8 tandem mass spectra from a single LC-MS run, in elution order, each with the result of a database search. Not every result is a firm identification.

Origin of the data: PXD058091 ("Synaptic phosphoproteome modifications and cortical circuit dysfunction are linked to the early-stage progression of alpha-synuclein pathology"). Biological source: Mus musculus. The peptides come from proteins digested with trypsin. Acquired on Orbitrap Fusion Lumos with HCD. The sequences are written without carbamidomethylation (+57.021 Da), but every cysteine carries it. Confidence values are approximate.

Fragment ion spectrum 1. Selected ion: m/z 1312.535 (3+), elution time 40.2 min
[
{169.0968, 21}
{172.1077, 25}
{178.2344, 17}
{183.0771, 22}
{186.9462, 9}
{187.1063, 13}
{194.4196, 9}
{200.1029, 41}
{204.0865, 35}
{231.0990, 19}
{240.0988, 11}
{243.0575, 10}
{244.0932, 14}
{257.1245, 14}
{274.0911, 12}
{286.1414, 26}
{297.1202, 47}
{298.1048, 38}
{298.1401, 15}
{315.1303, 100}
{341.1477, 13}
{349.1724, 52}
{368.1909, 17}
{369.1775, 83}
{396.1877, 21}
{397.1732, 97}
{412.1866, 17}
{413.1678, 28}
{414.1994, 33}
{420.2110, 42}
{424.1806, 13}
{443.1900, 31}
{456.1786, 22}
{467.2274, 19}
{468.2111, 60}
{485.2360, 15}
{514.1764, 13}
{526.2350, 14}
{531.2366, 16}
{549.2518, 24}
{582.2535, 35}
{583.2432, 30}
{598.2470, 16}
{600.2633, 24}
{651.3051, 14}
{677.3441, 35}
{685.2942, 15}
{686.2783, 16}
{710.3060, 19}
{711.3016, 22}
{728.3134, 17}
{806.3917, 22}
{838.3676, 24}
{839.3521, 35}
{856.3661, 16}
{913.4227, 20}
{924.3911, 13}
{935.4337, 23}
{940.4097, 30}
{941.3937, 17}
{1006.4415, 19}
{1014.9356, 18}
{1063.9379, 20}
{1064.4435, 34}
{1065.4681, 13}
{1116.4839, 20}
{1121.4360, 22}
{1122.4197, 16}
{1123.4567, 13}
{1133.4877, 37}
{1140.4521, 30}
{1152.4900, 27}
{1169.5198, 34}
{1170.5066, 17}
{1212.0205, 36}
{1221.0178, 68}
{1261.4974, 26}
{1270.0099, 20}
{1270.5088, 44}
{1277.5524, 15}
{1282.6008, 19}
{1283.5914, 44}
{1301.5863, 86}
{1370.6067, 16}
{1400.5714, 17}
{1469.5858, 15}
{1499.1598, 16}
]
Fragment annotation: [(349.1724, "y3 +KSD"), (420.2110, "y4 +A"), (549.2518, "y5 +E"), (677.3441, "y6 +K"), (806.3917, "y7 +E"), (935.4337, "y8 +E"), (200.1029, "b2 +QA"), (315.1303, "b3 +D"), (414.1994, "b4 +V"), (485.2360, "b5 +A"), (600.2633, "b6 +D"), (531.2366, "y5-H2O"), (1133.4877, "y10-H3PO4"), (1301.5863, "y12-H3PO4"), (183.0771, "b2-NH3"), (297.1202, "b3-H2O"), (298.1048, "b3-NH3"), (396.1877, "b4-H2O"), (397.1732, "b4-NH3"), (467.2274, "b5-H2O"), (582.2535, "b6-H2O"), (583.2432, "b6-NH3"), (710.3060, "b7-H2O"), (711.3016, "b7-NH3"), (838.3676, "b8-H2O"), (839.3521, "b8-NH3"), (940.4097, "b9-NH3"), (1169.5198, "b11-H2O"), (1282.6008, "b12-H2O"), (172.1077, "a2"), (169.0968, "int PA"), (231.0990, "int TE"), (244.0932, "int DQ"), (257.1245, "int QQ"), (286.1414, "int ADV"), (298.1401, "int PAE"), (412.1866, "int PAEN"), (443.1900, "int ADQQ"), (598.2470, "int PAENGE")]
Proposed sequence: QADVADQQTTELPAENGETENQS[Phospho]PAS[Phospho]EEEKEAKSD
Est. probability: 85%
Alternatives: QADVADQQTTELPAENGET[Phospho]ENQSPAS[Phospho]EEEKEAKSD (prob. 5%)
Elemental formula: C151H241N43O76P2; Theoretical neutral mass: 3934.5791 Da; Backbone bonds with an ion: 11 of 34

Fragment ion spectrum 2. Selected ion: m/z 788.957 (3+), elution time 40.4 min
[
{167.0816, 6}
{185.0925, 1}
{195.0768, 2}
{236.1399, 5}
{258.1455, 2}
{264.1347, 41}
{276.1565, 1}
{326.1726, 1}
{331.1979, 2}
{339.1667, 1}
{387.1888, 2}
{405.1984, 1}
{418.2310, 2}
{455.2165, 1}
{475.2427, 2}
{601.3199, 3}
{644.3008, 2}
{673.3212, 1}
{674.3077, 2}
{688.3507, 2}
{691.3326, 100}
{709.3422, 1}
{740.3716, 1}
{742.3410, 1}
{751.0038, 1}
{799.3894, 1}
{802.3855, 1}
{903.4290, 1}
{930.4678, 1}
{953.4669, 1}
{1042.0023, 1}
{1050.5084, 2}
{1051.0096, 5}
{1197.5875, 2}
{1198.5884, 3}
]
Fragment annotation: [(331.1979, "y3 +PSK"), (418.2310, "y4 +S")]
Proposed sequence: T[Phospho]EGYAAFQEDSS[Phospho]GDEAESPSK
Est. probability: 10%
Alternatives: T[Phospho]EGYAAFQEDS[Phospho]SGDEAESPSK (prob. 10%); T[Phospho]EGYAAFQEDSSGDEAES[Phospho]PSK (prob. 10%); TEGYAAFQEDS[Phospho]S[Phospho]GDEAESPSK (prob. 5%)

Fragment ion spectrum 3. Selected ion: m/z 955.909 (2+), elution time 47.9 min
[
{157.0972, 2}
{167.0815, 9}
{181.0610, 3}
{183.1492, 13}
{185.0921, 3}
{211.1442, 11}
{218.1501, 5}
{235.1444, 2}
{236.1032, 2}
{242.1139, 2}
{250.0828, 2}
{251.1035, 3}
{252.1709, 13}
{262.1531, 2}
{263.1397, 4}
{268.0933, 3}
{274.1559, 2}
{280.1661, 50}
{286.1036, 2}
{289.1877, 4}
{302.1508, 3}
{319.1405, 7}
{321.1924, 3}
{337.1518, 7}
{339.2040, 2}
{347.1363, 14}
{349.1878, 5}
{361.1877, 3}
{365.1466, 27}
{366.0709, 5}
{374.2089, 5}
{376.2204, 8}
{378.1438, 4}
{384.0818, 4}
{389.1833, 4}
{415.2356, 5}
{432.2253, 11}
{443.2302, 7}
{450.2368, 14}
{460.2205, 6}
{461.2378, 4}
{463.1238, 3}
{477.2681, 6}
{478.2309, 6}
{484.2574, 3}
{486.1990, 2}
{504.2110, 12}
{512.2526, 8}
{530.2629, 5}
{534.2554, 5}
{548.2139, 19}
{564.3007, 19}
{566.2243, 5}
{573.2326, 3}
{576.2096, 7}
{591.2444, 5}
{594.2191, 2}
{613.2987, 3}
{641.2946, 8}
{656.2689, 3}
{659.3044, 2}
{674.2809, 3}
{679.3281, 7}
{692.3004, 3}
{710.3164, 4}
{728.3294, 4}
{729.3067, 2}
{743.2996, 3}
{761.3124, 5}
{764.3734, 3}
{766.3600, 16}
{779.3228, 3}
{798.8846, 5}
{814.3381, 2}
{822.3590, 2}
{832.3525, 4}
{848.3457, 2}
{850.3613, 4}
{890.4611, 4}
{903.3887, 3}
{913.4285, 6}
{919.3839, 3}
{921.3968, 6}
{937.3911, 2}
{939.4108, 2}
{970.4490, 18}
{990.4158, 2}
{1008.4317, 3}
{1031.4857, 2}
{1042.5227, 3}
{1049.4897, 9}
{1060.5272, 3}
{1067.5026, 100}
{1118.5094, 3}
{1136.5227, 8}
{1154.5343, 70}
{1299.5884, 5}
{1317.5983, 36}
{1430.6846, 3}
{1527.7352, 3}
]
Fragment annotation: [(218.1501, "y2 +AK"), (289.1877, "y3 +A"), (376.2204, "y4 +S"), (477.2681, "y5 +T"), (564.3007, "y6 +S"), (679.3281, "y7 +D"), (766.3600, "y8 +S"), (913.4285, "y9 +F"), (970.4490, "y10 +G"), (1067.5026, "y11 +P"), (534.2554, "y11 2+"), (1154.5343, "y12 +S"), (1317.5983, "y13 +Y"), (659.3044, "y13 2+"), (1430.6846, "y14 +L"), (1527.7352, "y15 +P"), (764.3734, "y15 2+"), (384.0818, "b3 +ESS[Phospho]"), (594.2191, "b5 +PL"), (1049.4897, "y11-H2O"), (1136.5227, "y12-H2O"), (1299.5884, "y13-H2O"), (798.8846, "y16-H3PO4 2+"), (286.1036, "b3-H3PO4"), (366.0709, "b3-H2O"), (463.1238, "b4-H2O"), (576.2096, "b5-H2O"), (566.2243, "a5"), (157.0972, "int SP-CO"), (167.0815, "int SP-H2O"), (183.1492, "int PL-CO"), (185.0921, "int SP"), (211.1442, "int PL"), (242.1139, "int SPG"), (251.1035, "int YS"), (302.1508, "int PGF"), (374.2089, "int PLY"), (378.1438, "int S[Phospho]PL"), (389.1833, "int SPGF"), (461.2378, "int PLYS"), (504.2110, "int PGFSD"), (591.2444, "int PGFSDS")]
Proposed sequence: ESS[Phospho]PLYSPGFSDSTSAAK
Est. probability: 95%
Alternatives: ES[Phospho]SPLYSPGFSDSTSAAK (prob. 5%)
Elemental formula: C79H120N19O34P; Theoretical neutral mass: 1909.7983 Da; Backbone bonds with an ion: 14 of 17

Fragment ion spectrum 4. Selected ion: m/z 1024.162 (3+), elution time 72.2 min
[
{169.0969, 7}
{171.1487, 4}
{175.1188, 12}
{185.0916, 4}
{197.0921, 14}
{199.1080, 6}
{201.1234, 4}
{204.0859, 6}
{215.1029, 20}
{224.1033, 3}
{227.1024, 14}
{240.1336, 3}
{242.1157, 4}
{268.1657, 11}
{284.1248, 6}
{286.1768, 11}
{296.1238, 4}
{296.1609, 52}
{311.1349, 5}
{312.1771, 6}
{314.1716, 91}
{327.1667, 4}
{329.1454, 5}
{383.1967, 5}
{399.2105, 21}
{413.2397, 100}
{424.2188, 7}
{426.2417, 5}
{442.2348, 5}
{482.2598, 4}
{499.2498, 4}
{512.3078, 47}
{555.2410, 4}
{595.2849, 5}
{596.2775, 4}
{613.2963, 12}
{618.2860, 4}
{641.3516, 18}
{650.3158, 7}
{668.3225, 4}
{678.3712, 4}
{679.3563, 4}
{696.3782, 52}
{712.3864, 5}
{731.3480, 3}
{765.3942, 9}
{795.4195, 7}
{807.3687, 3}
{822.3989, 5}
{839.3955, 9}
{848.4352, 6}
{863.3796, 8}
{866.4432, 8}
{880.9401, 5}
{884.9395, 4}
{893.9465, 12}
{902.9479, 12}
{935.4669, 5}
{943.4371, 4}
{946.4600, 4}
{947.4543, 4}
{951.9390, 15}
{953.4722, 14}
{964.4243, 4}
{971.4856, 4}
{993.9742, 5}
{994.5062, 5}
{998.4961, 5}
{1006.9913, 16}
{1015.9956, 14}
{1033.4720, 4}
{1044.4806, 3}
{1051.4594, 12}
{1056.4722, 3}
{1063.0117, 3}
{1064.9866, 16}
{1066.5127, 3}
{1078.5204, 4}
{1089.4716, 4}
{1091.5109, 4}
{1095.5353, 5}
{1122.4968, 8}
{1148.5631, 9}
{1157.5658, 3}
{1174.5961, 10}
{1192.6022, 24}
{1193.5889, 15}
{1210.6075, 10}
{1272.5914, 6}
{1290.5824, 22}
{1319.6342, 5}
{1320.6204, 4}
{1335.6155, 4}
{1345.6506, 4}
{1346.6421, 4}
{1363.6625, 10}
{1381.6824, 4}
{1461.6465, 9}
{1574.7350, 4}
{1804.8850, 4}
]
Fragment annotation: [(175.1188, "y1 +R"), (312.1771, "y2 +H"), (399.2105, "y3 +S"), (696.3782, "y6 +PSL"), (863.3796, "y7 +S[Phospho]"), (964.4243, "y8 +T"), (1051.4594, "y9 +S"), (1122.4968, "y10 +A"), (1290.5824, "y12 +PA"), (1461.6465, "y14 +GN"), (1574.7350, "y15 +I"), (951.9390, "y19 2+"), (1064.9866, "y21 2+ +PE"), (215.1029, "b2 +[Acetyl]-AT"), (314.1716, "b3 +V"), (413.2397, "b4 +V"), (512.3078, "b5 +V"), (641.3516, "b6 +E"), (712.3864, "b7 +A"), (678.3712, "y6-H2O"), (679.3563, "y6-NH3"), (765.3942, "y7-H3PO4"), (866.4432, "y8-H3PO4"), (953.4722, "y9-H3PO4"), (1192.6022, "y12-H3PO4"), (1363.6625, "y14-H3PO4"), (1804.8850, "y19-H3PO4"), (902.9479, "y19-H3PO4 2+"), (1015.9956, "y21-H3PO4 2+"), (1056.4722, "y21-NH3 2+"), (197.0921, "b2-H2O"), (296.1609, "b3-H2O"), (795.4195, "b8-H2O"), (286.1768, "a3"), (169.0969, "int PA"), (185.0916, "int PS"), (199.1080, "int EP-CO"), (201.1234, "int TV"), (224.1033, "int PSG-H2O"), (227.1024, "int EP"), (240.1336, "int PAA"), (242.1157, "int PSG"), (327.1667, "int PAAS"), (329.1454, "int PSGS"), (499.2498, "int PSGSIG"), (555.2410, "int PEPSGS")]
Proposed sequence: [Acetyl]-ATVVVEATEPEPSGSIGNPAASTS[Phospho]PSLSHR
Est. probability: 90%
Alternatives: nothing close
Elemental formula: C126H205N36O51P; Theoretical neutral mass: 3069.4292 Da; Backbone bonds with an ion: 19 of 29

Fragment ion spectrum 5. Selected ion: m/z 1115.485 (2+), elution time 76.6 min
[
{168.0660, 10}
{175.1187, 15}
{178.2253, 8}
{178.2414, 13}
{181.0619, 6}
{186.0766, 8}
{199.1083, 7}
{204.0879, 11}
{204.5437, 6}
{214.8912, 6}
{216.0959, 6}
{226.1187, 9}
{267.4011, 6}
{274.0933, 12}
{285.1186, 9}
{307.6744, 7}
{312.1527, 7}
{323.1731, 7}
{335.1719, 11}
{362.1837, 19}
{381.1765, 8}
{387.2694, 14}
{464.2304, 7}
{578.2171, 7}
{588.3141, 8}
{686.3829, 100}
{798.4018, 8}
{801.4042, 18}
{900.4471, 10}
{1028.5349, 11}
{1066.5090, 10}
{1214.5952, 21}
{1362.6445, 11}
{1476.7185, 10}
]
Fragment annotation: [(175.1187, "y1 +R"), (387.2694, "y3 +VI"), (686.3829, "y6 +PSD"), (801.4042, "y7 +D"), (1028.5349, "y9 +QV"), (1214.5952, "y11 +GE"), (216.0959, "b2 +QS"), (285.1186, "b3-H3PO4"), (312.1527, "int VDP")]
Proposed sequence: QSS[Phospho]IEEDFGEQVDPSDVIR
Est. probability: 85%
Alternatives: QS[Phospho]SIEEDFGEQVDPSDVIR (prob. 15%)
Elemental formula: C90H141N24O40P; Theoretical neutral mass: 2228.9475 Da; Backbone bonds with an ion: 7 of 18

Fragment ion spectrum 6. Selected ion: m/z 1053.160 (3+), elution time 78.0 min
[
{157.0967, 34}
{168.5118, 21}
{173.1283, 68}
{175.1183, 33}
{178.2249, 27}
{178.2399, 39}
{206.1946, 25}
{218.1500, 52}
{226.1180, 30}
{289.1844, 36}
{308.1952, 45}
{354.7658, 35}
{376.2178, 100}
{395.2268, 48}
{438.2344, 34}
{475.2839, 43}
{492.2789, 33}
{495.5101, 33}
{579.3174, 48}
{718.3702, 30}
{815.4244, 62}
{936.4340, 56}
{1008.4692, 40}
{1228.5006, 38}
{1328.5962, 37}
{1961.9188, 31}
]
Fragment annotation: [(218.1500, "y2 +AK"), (289.1844, "y3 +A"), (376.2178, "y4 +S"), (475.2839, "y5 +V"), (718.3702, "y7 +DQ"), (815.4244, "y8 +P"), (579.3174, "b6"), (936.4340, "y18-H3PO4 2+"), (173.1283, "a2"), (226.1180, "int PQ"), (308.1952, "int PPI"), (395.2268, "int SPPI"), (492.2789, "int PSPPI")]
Proposed sequence: TVPSPPISPQALVEGENDEQSS[Phospho]PDQVSAAK
Est. probability: 45%
Alternatives: TVPSPPISPQALVEGENDEQS[Phospho]SPDQVSAAK (prob. 15%); TVPSPPIS[Phospho]PQALVEGENDEQSSPDQVSAAK (prob. 15%); TVPS[Phospho]PPISPQALVEGENDEQSSPDQVSAAK (prob. 10%)

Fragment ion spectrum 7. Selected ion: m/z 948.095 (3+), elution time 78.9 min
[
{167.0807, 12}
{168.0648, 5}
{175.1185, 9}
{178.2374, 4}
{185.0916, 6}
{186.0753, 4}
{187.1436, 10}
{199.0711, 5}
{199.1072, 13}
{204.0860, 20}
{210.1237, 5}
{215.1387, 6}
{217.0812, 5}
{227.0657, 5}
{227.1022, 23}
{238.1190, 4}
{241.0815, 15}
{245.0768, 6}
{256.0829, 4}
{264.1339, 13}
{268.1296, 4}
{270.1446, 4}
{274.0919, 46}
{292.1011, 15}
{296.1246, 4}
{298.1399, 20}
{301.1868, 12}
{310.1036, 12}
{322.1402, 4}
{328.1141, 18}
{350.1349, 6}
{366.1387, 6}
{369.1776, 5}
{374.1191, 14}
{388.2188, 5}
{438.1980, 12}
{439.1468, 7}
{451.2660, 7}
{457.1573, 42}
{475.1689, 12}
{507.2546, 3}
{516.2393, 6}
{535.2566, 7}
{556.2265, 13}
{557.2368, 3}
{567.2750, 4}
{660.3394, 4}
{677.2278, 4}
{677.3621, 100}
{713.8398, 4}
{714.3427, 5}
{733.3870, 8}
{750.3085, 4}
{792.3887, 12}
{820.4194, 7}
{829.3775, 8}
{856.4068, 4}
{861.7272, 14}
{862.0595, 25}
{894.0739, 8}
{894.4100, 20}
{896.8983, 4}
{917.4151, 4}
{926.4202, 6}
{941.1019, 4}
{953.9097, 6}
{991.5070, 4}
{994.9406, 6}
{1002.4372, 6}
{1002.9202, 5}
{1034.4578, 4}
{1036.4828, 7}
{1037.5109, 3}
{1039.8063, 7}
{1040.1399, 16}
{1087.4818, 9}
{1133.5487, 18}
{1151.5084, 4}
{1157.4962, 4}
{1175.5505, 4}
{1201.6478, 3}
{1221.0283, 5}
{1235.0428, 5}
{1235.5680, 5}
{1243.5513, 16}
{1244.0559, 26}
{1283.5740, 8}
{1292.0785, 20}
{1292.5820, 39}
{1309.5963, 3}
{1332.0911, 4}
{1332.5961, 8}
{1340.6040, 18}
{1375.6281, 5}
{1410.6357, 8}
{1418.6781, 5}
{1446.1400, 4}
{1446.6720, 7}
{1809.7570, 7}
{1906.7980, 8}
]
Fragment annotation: [(301.1868, "y3 +PGK"), (388.2188, "y4 +S"), (733.3870, "y7 +PTF"), (820.4194, "y8 +S"), (1133.5487, "y11 +PSE"), (567.2750, "y11 2+"), (1418.6781, "y14 +PST")]
Proposed sequence: GYSY[Phospho]FTGSSPPLSPSTPSESPTFSPGK
Est. probability: 30%
Alternatives: GY[Phospho]SYFTGSSPPLSPSTPSESPTFSPGK (prob. 30%); GYSYFTGSSPPLS[Phospho]PSTPSESPTFSPGK (prob. 10%); GYSYFTGSS[Phospho]PPLSPSTPSESPTFSPGK (prob. 10%)

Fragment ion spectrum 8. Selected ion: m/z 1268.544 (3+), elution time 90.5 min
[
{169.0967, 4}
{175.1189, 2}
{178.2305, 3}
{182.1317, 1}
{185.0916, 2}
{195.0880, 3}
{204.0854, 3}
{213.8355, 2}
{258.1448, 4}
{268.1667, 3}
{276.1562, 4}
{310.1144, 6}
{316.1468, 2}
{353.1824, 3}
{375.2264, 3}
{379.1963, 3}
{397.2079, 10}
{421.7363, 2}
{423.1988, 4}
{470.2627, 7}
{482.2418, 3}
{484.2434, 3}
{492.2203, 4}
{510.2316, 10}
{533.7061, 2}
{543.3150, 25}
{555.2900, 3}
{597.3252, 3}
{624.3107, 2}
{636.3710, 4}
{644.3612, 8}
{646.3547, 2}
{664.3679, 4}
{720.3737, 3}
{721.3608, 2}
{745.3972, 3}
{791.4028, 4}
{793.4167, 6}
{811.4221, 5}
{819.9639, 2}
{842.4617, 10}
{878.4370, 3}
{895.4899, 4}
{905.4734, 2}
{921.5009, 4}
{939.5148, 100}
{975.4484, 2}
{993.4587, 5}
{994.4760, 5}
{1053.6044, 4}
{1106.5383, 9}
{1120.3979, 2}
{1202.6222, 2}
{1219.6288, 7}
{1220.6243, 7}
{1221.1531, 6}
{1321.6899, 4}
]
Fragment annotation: [(276.1562, "y2 +EK"), (375.2264, "y3 +V"), (543.3150, "y5 +PA"), (644.3612, "y6 +T"), (842.4617, "y8 +PT"), (421.7363, "y8 2+"), (939.5148, "y9 +P"), (470.2627, "y9 2+"), (195.0880, "b2 +GH"), (310.1144, "b3 +D"), (423.1988, "b4 +L"), (510.2316, "b5 +S"), (720.3737, "b7 +PL"), (791.4028, "b8 +A"), (878.4370, "b9 +S"), (993.4587, "b10 +D"), (1106.5383, "b11 +I"), (1219.6288, "b12 +L"), (258.1448, "y2-H2O"), (921.5009, "y9-H2O"), (492.2203, "b5-H2O"), (975.4484, "b10-H2O"), (169.0967, "int PA"), (185.0916, "int SP"), (268.1667, "int PAV"), (397.2079, "int PPTT"), (484.2434, "int PLASD"), (597.3252, "int PLASDI"), (1220.6243, "b12 13C")]
Proposed sequence: GHDLSPLASDILTNTS[Phospho]GS[Phospho]MDEGDDYLPPTTPAVEK
Est. probability: 15%
Alternatives: GHDLSPLASDILTNT[Phospho]SGS[Phospho]MDEGDDYLPPTTPAVEK (prob. 10%); GHDLSPLASDILT[Phospho]NTSGS[Phospho]MDEGDDYLPPTTPAVEK (prob. 10%); GHDLSPLASDILTNT[Phospho]S[Phospho]GSMDEGDDYLPPTTPAVEK (prob. 10%)